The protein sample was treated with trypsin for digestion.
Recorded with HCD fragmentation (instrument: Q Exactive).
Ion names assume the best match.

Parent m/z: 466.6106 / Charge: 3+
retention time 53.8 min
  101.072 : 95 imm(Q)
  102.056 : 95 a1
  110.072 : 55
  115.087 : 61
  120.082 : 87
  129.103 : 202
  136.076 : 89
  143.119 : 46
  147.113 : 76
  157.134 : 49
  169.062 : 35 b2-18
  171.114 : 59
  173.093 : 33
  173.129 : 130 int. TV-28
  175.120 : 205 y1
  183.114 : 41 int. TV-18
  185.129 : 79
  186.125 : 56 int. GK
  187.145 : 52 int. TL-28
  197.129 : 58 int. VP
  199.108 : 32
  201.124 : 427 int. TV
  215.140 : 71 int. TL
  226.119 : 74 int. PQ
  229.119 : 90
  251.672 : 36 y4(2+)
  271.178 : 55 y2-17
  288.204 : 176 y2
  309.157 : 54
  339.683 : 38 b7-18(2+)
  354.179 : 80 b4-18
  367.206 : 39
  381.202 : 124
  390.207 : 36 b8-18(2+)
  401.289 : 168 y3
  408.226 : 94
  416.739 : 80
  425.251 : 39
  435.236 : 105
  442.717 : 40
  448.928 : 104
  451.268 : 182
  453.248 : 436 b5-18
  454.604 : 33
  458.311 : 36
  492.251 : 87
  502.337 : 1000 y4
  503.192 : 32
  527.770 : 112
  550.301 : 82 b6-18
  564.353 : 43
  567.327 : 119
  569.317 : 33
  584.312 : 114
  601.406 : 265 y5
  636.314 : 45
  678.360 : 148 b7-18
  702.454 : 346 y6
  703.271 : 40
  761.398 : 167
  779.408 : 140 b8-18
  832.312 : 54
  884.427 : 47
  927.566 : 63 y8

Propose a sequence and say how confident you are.
EGGKVPQTVTLIR
Confidence: 99%
Alternative assignments: nothing close

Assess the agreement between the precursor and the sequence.
By calculation the m/z is 466.6085, which means an error of +4.4 ppm.

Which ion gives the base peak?
The ion y4 accounts for m/z 502.337: the last 4 residues (TLIR), charge 1+.